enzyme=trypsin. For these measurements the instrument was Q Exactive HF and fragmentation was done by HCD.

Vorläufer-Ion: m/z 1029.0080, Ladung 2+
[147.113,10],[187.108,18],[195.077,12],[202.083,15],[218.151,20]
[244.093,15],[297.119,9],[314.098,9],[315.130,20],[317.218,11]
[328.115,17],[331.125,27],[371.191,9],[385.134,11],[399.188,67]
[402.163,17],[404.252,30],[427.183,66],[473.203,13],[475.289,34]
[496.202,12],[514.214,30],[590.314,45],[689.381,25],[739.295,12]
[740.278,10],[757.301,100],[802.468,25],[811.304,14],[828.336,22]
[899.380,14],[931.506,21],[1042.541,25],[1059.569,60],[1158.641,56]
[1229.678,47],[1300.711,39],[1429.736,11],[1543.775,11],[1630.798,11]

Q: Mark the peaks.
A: 147.113 = y1; 218.151 = y2; 317.218 = y3; 404.252 = y4; 475.289 = y5; 590.314 = y6; 689.381 = y7; 802.468 = y8; 931.506 = y9; 1059.569 = y10; 1158.641 = y11; 1229.678 = y12; 1300.711 = y13; 1429.736 = y14; 1543.775 = y15; 328.115 = b3; 427.183 = b4; 514.214 = b5; 757.301 = b7; 828.336 = b8; 899.380 = b9; 1042.541 = y10-NH3; 195.077 = b2-H2O; 496.202 = b5-H2O; 739.295 = b7-H2O; 740.278 = b7-NH3; 811.304 = b8-NH3; 399.188 = a4; 187.108 = int VS; 202.083 = int SN; 244.093 = int NE; 297.119 = int NEA-H2O; 315.130 = int NEA; 331.125 = int SNE; 371.191 = int QEL; 402.163 = int SNEA

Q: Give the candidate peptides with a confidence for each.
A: [Gln->pyro-Glu]-QTDVSNEAAVQELVDASVAK (high)

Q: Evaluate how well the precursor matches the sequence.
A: Theoretical m/z = 1029.0053, thus error = +2.6 ppm.

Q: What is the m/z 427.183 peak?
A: That's b4 at m/z 427.183, in other words the first 4 residues (QTDV), charge 1+.

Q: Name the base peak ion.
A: The signal at m/z 757.301 corresponds to b7, namely the first 7 residues (QTDVSNE), charge 1+.